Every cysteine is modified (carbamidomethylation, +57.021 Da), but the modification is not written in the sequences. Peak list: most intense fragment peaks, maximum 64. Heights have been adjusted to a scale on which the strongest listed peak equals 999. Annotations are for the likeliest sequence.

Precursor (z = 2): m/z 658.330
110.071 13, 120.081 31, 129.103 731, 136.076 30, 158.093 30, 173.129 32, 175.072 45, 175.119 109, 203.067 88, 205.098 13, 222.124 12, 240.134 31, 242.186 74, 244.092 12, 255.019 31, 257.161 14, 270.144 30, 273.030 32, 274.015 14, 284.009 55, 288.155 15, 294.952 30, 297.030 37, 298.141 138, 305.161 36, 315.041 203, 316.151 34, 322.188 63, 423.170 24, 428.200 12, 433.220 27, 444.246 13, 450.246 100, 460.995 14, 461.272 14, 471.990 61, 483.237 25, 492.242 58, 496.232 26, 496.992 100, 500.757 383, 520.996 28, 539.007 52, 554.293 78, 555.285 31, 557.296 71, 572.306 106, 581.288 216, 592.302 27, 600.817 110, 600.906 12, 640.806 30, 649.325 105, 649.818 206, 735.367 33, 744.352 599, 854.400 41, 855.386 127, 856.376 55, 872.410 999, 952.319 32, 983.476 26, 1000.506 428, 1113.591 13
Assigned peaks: imm. F at 120.08; imm. Y at 136.08; y1-NH3+ at 158.09; a2+ at 175.07; y1+ at 175.12; b2+ at 203.07; internal IK at 242.19; internal KQ at 257.16; a3+ at 288.16; b3-H2O+ at 298.14; y2-NH3+ at 305.16; b3+ at 316.15; y2+ at 322.19; internal QYM at 423.17; y6-NH3++ at 428.20; y3-NH3+ at 433.22; b4+ at 444.25; y3+ at 450.25; y7-NH3++ at 492.24; y7++ at 500.76; b5-H2O+ at 554.29; b5-NH3+ at 555.29; y8++ at 557.30; b5+ at 572.31; y4+ at 581.29; y9-NH3++ at 592.30; y9++ at 600.82; parent-H2O++ at 649.33; parent-NH3++ at 649.82; b6+ at 735.37; y5+ at 744.35; y6-NH3+ at 855.39; y6+ at 872.41; y7-NH3+ at 983.48; y7+ at 1000.51; y8+ at 1113.59
Peptide matches:
1. DSIKQYMQFR: 0.99
PTMs: none | Molecular formula: C58H90N16O17S | Calculated mass: 1314.6391 Da | Intensity explained: 72% | Cleavages seen: 9 of 9 | Taxon: Homo sapiens | Observed mass: 1314.645 Da | Order not shown by the fragments: none

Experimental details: The sample was taken from Homo sapiens. Fragment ions were generated by HCD.